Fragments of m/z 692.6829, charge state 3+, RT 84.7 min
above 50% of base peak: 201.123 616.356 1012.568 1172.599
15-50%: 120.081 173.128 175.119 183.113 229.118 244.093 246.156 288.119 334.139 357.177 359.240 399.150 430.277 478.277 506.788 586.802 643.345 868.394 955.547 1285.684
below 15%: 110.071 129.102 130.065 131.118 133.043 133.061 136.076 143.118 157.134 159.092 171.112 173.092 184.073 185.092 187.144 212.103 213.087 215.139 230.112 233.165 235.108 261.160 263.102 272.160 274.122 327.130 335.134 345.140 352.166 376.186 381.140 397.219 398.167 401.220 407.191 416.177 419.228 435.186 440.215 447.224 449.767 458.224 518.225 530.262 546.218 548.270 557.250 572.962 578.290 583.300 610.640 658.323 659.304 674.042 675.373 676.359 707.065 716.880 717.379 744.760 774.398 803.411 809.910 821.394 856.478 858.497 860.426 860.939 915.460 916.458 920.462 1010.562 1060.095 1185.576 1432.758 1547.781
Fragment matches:
| m/z | ion |
|---|---|
| 175.119 | y1 +R |
| 246.156 | y2 +A |
| 359.240 | y3 +I |
| 430.277 | y4 +A |
| 616.356 | y5 +W |
| 858.497 | y6 +K(+114.04) |
| 955.547 | y7 +P |
| 478.277 | y7²⁺ |
| 1012.568 | y8 +G |
| 506.788 | y8²⁺ |
| 1172.599 | y9 +C(+57.02) |
| 586.802 | y9²⁺ |
| 1285.684 | y10 +L |
| 643.345 | y10²⁺ |
| 1432.758 | y11 +F |
| 716.880 | y11²⁺ |
| 1547.781 | y12 +D |
| 774.398 | y12²⁺ |
| 809.910 | y13²⁺ +A |
| 229.118 | b2 +LD |
| 357.177 | b3 +Q |
| 458.224 | b4 +T |
| 578.290 | y9-NH3²⁺ |
| 915.460 | y15-H2O²⁺ |
| 440.215 | b4-H2O |
| 201.123 | a2 |
| 173.092 | internal TA |
| 212.103 | internal QT-H2O |
| 230.112 | internal QT |
| 233.165 | internal FL-CO |
| 235.108 | internal DF-CO |
| 244.093 | internal DQ |
| 261.160 | internal FL |
| 263.102 | internal DF |
| 274.122 | internal LC(+57.02) |
| 288.119 | internal TAD |
| 327.130 | internal DQT-H2O |
| 334.139 | internal ADF |
| 345.140 | internal DQT |
| 376.186 | internal DFL |
| 397.219 | internal GPK(+114.04) |
| 416.177 | internal DQTA |
| 435.186 | internal TADF |
| 447.224 | internal ADFL |
| 557.250 | internal C(+57.02)GPK(+114.04) |
| 583.300 | internal GPK(+114.04)W |
| 120.081 | immonium F |
| 133.043 | immonium C(cam) |
| 159.092 | immonium W |
| 717.379 | y11²⁺ iso1 |
Candidate: LDQTADFLC(+57.02)GPK(+114.04)WAIAR
Reliability: 99%
Close rivals: nothing close
Formula: C92H142N26O27S
Precursor mass error: +0.5 ppm
Bonds covered: 15 of 16

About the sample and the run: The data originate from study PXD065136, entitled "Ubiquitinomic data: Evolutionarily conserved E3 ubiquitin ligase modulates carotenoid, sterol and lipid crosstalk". Organism(s): Phaffia rhodozyma. Recorded for this sample: strain: CBS 6938; genotype: wild type; material: cells; time: 12 h culture; extract: K-ε-GG ubiquitin remnant peptide enrichment. The protein sample was treated with trypsin for digestion. Acquired on Q Exactive HF-X with HCD.